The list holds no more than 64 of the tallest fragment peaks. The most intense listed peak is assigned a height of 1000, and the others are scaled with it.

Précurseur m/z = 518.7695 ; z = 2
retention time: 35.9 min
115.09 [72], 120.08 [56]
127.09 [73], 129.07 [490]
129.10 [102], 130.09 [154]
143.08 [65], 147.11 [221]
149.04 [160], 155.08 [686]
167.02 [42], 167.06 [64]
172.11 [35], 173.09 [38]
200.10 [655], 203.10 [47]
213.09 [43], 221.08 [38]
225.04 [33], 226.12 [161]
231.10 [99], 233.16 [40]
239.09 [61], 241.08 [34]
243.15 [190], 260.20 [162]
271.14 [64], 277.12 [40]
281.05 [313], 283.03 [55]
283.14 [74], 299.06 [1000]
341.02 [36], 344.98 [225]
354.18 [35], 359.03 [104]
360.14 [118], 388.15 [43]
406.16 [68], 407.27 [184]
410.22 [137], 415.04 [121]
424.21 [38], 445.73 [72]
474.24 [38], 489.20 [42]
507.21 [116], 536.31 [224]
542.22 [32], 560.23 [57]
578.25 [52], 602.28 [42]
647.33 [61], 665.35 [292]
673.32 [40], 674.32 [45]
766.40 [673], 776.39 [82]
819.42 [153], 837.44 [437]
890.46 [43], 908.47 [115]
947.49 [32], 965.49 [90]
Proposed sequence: AGAATEEFIK
Estimated confidence: 99%
Other candidates: none in contention
Molecular formula: C46H73N11O16 | Taxon: Homo sapiens | Precursor neutral mass: 1035.524 Da
Peaks accounted for: 115.09 -> int AA-CO; 120.08 -> Imm-F; 129.07 -> b2; 129.10 -> y1-H2O; 130.09 -> y1-NH3; 143.08 -> int AA; 147.11 -> y1; 155.08 -> int AT-H2O; 172.11 -> a3; 173.09 -> int AT; 200.10 -> b3; 203.10 -> int TE-CO; 213.09 -> int TE-H2O; 231.10 -> int TE; 243.15 -> a4; 260.20 -> y2; 271.14 -> b4; 277.12 -> int EF; 354.18 -> b5-H2O; 360.14 -> int TEE; 388.15 -> int EEF-H2O; 406.16 -> int EEF; 407.27 -> y3; 410.22 -> y7-H2O++; 445.73 -> y8-H2O++; 474.24 -> y9-H2O++; 507.21 -> int TEEF; 536.31 -> y4; 647.33 -> y5-H2O; 665.35 -> y5; 766.40 -> y6; 819.42 -> y7-H2O; 837.44 -> y7; 890.46 -> y8-H2O; 908.47 -> y8; 947.49 -> y9-H2O; 965.49 -> y9

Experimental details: Material from Homo sapiens was analysed. Precursor fragmentation: HCD.